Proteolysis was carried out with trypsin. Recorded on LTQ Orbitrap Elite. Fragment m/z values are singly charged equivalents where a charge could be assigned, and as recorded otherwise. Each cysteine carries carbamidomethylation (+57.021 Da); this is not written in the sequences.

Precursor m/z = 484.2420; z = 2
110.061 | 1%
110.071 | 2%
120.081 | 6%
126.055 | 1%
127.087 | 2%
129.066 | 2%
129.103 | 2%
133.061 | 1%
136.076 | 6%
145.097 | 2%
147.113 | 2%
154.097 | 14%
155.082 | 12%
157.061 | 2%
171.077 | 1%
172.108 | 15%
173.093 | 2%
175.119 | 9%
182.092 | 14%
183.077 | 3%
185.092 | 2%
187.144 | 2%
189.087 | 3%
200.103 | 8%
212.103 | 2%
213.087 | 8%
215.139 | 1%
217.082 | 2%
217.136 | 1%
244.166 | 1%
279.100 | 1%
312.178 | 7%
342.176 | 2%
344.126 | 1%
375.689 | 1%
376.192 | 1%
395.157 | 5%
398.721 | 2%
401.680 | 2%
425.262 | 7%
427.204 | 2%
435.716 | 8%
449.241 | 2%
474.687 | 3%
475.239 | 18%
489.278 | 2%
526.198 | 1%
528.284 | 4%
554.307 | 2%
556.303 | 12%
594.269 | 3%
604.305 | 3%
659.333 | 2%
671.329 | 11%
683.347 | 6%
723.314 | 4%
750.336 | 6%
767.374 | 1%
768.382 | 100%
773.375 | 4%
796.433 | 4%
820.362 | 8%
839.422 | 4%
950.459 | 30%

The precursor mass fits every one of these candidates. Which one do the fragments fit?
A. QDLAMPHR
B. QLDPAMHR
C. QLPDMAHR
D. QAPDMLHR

Candidate D. Matching the b and y ions to the spectrum gives 3 for A, 3 for B, 3 for C and 8 for D.

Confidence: very high, 99%
Assigned peaks: 175.119 y1, 312.178 y2, 425.262 y3, 556.303 y4, 671.329 y5, 768.382 y6, 839.422 y7, 200.103 b2, 375.689 y6-H2O(2+), 182.092 b2-H2O, 183.077 b2-NH3, 395.157 b4-NH3, 526.198 b5-NH3, 172.108 a2, 475.239 precursor-H2O(2+), 185.092 internal PD-CO, 213.087 internal PD, 344.126 internal PDM, 594.269 internal PDMLH, 110.071 Imm-H